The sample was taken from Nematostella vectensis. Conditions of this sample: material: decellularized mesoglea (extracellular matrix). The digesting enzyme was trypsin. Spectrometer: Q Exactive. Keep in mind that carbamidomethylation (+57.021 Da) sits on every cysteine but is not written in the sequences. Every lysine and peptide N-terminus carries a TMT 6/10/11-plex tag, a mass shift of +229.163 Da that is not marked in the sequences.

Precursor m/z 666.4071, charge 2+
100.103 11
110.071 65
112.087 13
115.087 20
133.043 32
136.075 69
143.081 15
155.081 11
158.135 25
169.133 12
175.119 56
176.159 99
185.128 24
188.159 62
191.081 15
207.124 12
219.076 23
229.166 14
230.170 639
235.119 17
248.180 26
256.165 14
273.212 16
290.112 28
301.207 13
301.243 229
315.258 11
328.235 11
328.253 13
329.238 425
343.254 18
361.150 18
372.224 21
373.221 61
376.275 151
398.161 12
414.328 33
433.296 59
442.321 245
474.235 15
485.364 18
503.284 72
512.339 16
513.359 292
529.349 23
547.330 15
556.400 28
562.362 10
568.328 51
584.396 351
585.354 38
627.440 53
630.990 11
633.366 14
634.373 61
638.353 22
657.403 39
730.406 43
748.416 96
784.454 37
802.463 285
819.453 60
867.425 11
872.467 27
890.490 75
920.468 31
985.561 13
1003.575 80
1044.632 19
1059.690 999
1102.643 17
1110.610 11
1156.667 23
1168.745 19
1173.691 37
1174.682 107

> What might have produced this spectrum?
{"VIAAW[Dioxidation]PGK": "90%"}

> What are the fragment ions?
115.087 -> int AA-CO | 143.081 -> int AA | 155.081 -> int PG | 185.128 -> int IA | 230.170 -> intact tag | 256.165 -> int IAA | 290.112 -> int AW[Dioxidation] | 301.243 -> a1 | 329.238 -> b1 | 361.150 -> int AAW[Dioxidation] | 376.275 -> y1 | 414.328 -> a2 | 433.296 -> y2 | 442.321 -> b2 | 474.235 -> int IAAW[Dioxidation] | 485.364 -> a3 | 512.339 -> y3-H2O | 513.359 -> b3 | 556.400 -> a4 | 584.396 -> b4 | 657.403 -> parent-H2O 2+ | 730.406 -> y4-H2O | 748.416 -> y4 | 784.454 -> b5-H2O | 802.463 -> b5 | 819.453 -> y5 | 890.490 -> y6 | 1003.575 -> y7